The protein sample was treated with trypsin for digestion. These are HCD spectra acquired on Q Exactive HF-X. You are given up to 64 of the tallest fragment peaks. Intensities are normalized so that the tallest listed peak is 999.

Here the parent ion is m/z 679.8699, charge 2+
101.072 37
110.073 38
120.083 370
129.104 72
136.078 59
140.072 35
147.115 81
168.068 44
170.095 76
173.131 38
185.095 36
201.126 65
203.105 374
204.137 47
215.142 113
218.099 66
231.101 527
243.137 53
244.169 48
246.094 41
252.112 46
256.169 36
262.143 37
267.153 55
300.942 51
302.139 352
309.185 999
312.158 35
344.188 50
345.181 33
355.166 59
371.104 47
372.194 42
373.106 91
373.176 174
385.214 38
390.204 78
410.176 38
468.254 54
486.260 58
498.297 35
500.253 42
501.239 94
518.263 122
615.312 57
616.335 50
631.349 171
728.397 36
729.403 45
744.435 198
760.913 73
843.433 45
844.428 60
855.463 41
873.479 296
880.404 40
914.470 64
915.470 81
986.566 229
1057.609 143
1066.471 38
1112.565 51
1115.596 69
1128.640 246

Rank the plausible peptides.
TEAALELIQQDK, confident, 99%

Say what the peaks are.
- 231.101: b2+
- 203.105: a2+
- 302.139: b3+
- 873.479: y7+
- 1128.640: y10+
- 986.566: y8+
- 744.435: y6+
- 373.176: b4+
- 631.349: y5+
- 1057.609: y9+
- 518.263: y4+
- 215.142: internal-LE-CO
- 501.239: y4-NH3+
- 147.115: y1+
- 390.204: y3+
- 129.104: y1-H2O+
- 355.166: b4-H2O+
- 486.260: b5+
- 615.312: b6+
- 468.254: b5-H2O+
- 243.137: internal-LE
- 372.194: y3-H2O+
- 500.253: y4-H2O+
- 855.463: y7-H2O+
- 385.214: internal-EAAL
- 101.072: immonium Q
- 262.143: y2+
- 728.397: b7+
- 256.169: internal-AAL
- 345.181: a4+

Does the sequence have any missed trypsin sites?
Missed cleavages: none.

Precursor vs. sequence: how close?
That is an error of +12.0 ppm, since the calculated m/z is 679.8617.

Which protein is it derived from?
HPr kinase/phosphorylase (hprK, A0AB35FYP4, Leuconostoc gelidum), residues 162 to 173.

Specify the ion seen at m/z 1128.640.
The peak at m/z 1128.640 belongs to y10+, i.e. the last 10 residues (AALELIQQDK), charge 1+.